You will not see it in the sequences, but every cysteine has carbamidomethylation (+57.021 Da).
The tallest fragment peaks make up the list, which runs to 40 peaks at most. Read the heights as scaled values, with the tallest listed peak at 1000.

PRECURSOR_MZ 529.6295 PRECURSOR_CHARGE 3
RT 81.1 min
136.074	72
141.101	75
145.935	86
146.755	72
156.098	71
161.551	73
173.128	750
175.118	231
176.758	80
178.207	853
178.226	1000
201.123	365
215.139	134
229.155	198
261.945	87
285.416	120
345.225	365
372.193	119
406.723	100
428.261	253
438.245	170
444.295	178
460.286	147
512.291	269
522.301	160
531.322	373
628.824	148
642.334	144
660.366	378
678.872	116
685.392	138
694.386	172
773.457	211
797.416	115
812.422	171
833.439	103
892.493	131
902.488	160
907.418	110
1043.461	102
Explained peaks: y1 (175.118), y3 (345.225), y4 (444.295), y5 (531.322), y6 (660.366), y7 (773.457), y8 (902.488), b2 (201.123), b5 (685.392), y10-NH3++ (628.824), b6-NH3 (797.416), a2 (173.128)
Leading candidate: SLLEK[+114.0429]ELESVGIR
Match probability: 99%
Formula: C68H119N19O24; Calculated monoisotopic mass: 1585.8675 Da; Matched intensity: 40%; Backbone bonds with an ion: 8 of 12; Residues the ladder does not order: S1-L2, L3-K5, G11-I12

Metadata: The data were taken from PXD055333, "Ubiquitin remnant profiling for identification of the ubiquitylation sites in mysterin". The sample under study is from Homo sapiens. Conditions of this sample: strain: HEK293T; material: cells; genotype: mysterin wild type overexpression; extract: K-ε-GG ubiquitin remnant peptide enrichment. The protease here was trypsin. Instrument: Orbitrap Fusion Lumos; fragmentation: HCD.